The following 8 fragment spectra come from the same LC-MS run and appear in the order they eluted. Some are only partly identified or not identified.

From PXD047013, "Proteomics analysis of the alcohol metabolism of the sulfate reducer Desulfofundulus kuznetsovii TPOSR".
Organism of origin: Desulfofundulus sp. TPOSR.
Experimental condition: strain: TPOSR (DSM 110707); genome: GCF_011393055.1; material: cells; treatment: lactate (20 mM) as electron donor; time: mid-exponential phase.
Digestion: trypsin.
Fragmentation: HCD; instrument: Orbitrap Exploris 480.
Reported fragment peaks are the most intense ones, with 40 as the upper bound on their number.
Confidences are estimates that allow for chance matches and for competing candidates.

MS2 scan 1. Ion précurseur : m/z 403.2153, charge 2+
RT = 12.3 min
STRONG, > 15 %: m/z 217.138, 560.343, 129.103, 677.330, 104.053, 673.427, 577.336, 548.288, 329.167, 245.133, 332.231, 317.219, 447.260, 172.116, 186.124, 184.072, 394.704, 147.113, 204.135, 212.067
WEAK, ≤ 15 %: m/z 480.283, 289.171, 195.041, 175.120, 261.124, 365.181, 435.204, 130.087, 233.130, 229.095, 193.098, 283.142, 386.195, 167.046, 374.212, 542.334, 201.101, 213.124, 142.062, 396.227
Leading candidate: NNPYLGK [0.99]
Calculated mass: 804.4130 Da; Neutral mass: 804.416 Da
Fragment assignments: 129.103 y1-H2O; 130.087 y1-NH3; 147.113 y1; 186.124 y2-H2O; 201.101 a2; 204.135 y2; 212.067 b2-NH3; 229.095 b2; 289.171 y5²⁺; 317.219 y3; 394.704 precursor-NH3²⁺; 480.283 y4; 577.336 y5

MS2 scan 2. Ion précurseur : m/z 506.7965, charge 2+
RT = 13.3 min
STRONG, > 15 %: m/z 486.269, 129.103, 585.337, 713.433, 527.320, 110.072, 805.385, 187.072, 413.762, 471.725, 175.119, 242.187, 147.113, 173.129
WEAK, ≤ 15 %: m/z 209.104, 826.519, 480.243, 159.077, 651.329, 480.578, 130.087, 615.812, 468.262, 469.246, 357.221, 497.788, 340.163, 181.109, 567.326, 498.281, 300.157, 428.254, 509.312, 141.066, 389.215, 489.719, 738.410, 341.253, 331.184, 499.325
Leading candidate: GEIKVPGGQK [0.99]
Calculated mass: 1011.5713 Da; Neutral mass: 1011.578 Da
Fragment assignments: 129.103 y1-H2O; 130.087 y1-NH3; 147.113 y1; 159.077 a2; 187.072 b2; 242.187 internal IK; 300.157 b3; 340.163 internal PGGQ; 341.253 internal IKV; 357.221 y7²⁺; 389.215 y4; 413.762 y8²⁺; 428.254 b4; 469.246 y5-NH3; 486.269 y5; 497.788 precursor-H2O²⁺; 498.281 precursor-NH3²⁺; 499.325 a5; 509.312 b5-H2O; 527.320 b5; 585.337 y6; 713.433 y7; 738.410 b8; 826.519 y8

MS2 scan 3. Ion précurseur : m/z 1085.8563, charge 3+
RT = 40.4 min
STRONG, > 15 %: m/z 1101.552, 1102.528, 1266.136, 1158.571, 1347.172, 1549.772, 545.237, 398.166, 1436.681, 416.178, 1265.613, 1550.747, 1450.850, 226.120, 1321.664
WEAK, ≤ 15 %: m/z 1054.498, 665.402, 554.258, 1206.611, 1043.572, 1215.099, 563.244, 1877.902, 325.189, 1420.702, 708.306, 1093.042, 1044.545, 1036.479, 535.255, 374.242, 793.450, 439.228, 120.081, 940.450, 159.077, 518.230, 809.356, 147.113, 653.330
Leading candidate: no confident match
Neutral mass: 3254.547 Da

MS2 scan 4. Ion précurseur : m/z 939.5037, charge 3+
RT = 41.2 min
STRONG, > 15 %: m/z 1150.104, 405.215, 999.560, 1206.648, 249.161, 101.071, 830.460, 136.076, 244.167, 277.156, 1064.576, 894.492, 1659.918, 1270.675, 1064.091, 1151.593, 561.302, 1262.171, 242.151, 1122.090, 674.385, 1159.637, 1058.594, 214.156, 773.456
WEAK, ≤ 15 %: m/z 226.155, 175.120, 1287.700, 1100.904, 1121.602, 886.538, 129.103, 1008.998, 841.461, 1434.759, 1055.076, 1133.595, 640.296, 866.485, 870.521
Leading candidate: YLQIGDEPIGAPKFQTGDIVIALSDR [0.99]
Calculated mass: 2815.4756 Da; Neutral mass: 2815.489 Da
Fragment assignments: 101.071 imm. Q; 136.076 imm. Y; 175.120 y1; 214.156 internal LQ-CO; 226.155 internal PK; 242.151 internal LQ; 249.161 a2; 277.156 b2; 405.215 b3; 561.302 y5; 674.385 y6; 773.456 y7; 830.460 y15²⁺; 886.538 y8; 894.492 y17²⁺; 999.560 y19²⁺; 1055.076 y20-H2O²⁺; 1058.594 y10; 1064.091 y20²⁺; 1121.602 y21²⁺; 1150.104 y22²⁺; 1159.637 y11; 1206.648 y23²⁺; 1262.171 y24-NH3²⁺; 1270.675 y24²⁺; 1287.700 y12; 1434.759 y13; 1659.918 y15

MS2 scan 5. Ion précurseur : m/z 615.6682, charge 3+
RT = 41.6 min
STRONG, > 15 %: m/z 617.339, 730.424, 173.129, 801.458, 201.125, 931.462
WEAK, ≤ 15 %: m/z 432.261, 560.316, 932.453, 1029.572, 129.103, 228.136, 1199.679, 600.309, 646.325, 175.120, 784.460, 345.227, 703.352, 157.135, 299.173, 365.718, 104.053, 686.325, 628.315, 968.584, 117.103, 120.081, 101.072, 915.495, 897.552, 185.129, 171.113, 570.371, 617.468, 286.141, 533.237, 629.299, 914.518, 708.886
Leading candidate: TVMSNLGLDLALGQSGIR [0.99]
Calculated mass: 1843.9826 Da; Neutral mass: 1843.983 Da
Fragment assignments: 101.072 imm. Q; 104.053 imm. M; 157.135 internal LA-CO; 171.113 internal LG; 173.129 a2; 175.120 y1; 185.129 internal LA; 201.125 b2; 228.136 internal NL; 286.141 internal GLD; 299.173 internal LGQ; 345.227 y3; 365.718 y7²⁺; 432.261 y4; 533.237 b5; 560.316 y5; 600.309 y6-NH3; 617.339 y6; 628.315 b6-H2O; 629.299 b6-NH3; 646.325 b6; 686.325 b7-NH3; 703.352 b7; 730.424 y7; 801.458 y8; 931.462 b9; 1029.572 y10; 1199.679 y12

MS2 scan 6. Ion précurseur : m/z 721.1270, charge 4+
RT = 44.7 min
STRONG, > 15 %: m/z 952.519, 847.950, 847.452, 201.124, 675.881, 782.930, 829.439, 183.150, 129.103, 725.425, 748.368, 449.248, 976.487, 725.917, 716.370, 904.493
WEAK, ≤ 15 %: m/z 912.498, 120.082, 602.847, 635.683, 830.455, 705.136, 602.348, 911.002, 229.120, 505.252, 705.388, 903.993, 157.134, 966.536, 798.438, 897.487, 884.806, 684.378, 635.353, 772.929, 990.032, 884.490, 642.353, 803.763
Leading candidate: DIDKPFLM(+15.99)PIEDVFSITGRGTVVTGR selected as M+2 [0.90]
Calculated mass: 2878.4899 Da; Neutral mass: 2880.479 Da (M+2 peak)
Fragment assignments: 120.082 imm. F; 201.124 a2; 229.120 b2; 505.252 internal PFLM(+15.99); 602.348 y12²⁺; 602.847 y12²⁺ isotope; 635.353 y18³⁺; 635.683 y18³⁺ isotope; 675.881 y13²⁺; 716.370 b6; 725.425 y14²⁺; 782.930 y15²⁺; 847.452 y16²⁺; 847.950 y16²⁺ isotope; 903.993 y17²⁺; 904.493 y17²⁺ isotope; 952.519 y18²⁺; 976.487 b8

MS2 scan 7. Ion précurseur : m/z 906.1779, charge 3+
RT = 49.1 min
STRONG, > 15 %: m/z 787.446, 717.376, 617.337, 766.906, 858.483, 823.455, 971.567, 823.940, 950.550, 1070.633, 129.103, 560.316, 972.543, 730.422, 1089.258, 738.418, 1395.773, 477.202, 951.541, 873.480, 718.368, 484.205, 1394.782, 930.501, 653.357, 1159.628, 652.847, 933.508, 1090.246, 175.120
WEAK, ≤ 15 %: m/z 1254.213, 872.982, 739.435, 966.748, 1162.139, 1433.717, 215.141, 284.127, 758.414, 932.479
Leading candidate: QGDGLRPLLPGEAQ(+0.98)VIVLAGLGGNTIR selected as M+1 [0.85]; alternatively anything else [0.15]
Calculated mass: 2714.5079 Da; Neutral mass: 2715.512 Da (M+1 peak)
Fragment assignments: 175.120 y1; 215.141 internal TI; 284.127 internal PGE; 484.205 internal PGEAQ(+0.98); 560.316 y5; 617.337 y6; 652.847 b13²⁺; 717.376 b14²⁺; 730.422 y7; 766.906 b15²⁺; 787.446 y8; 823.455 b16²⁺; 858.483 y9; 872.982 b17²⁺; 873.480 b17²⁺ isotope; 933.508 b9-NH3; 950.550 b9; 971.567 y10; 1070.633 y11; 1394.782 y14-NH3

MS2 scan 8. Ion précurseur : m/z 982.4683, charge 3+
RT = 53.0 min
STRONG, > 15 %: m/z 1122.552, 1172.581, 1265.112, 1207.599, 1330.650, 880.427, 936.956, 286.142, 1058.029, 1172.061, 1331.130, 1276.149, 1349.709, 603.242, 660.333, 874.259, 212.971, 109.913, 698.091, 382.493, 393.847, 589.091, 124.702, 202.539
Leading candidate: GDLMDAVEEILAETNREN(+0.98)ANVGNSPSAK [0.30]; alternatively GDLMDAVEEILAETN(+0.98)RENANVGNSPSAK [0.25]; alternatively GDLMDAVEEILAETNRENAN(+0.98)VGNSPSAK [0.25]; alternatively anything else [0.20]
The peaks do not settle the modification site.
Neutral mass: 2944.383 Da
Fragment assignments for the leading candidate: 286.142 b3; 603.242 b6; 660.333 y7; 880.427 y17²⁺; 936.956 y18²⁺; 1058.029 y20²⁺; 1122.552 y21²⁺; 1172.061 b22²⁺; 1207.599 y23²⁺; 1265.112 y24²⁺; 1330.650 y25²⁺